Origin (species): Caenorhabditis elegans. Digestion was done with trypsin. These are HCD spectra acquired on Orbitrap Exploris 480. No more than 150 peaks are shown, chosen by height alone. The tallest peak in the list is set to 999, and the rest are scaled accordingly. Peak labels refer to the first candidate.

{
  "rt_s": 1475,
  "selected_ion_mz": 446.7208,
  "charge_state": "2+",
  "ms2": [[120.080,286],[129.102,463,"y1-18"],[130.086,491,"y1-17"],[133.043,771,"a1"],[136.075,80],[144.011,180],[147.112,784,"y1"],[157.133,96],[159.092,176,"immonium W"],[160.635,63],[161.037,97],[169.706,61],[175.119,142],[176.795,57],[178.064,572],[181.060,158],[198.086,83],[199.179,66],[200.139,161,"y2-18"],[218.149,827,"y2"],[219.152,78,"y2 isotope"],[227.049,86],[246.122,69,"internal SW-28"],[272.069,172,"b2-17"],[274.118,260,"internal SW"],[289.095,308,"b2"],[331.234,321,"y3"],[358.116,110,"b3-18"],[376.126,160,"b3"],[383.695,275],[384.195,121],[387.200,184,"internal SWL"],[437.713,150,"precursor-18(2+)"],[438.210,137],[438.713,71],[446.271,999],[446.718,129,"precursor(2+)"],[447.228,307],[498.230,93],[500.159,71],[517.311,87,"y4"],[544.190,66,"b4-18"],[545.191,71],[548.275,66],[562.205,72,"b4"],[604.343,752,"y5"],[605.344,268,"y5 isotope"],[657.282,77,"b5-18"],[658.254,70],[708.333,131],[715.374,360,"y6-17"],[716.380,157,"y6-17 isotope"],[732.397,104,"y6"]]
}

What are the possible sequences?
C(+57.02)QSWLAK
Reliability: high
Other candidates: none found

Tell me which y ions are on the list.
y1, y2, y3, y4, y5 and y6.

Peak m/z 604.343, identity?
The signal at m/z 604.343 is annotated y5: the last 5 residues (SWLAK), charge 1+.

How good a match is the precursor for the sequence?
The error is -0.3 ppm relative to the theoretical m/z of 446.7209.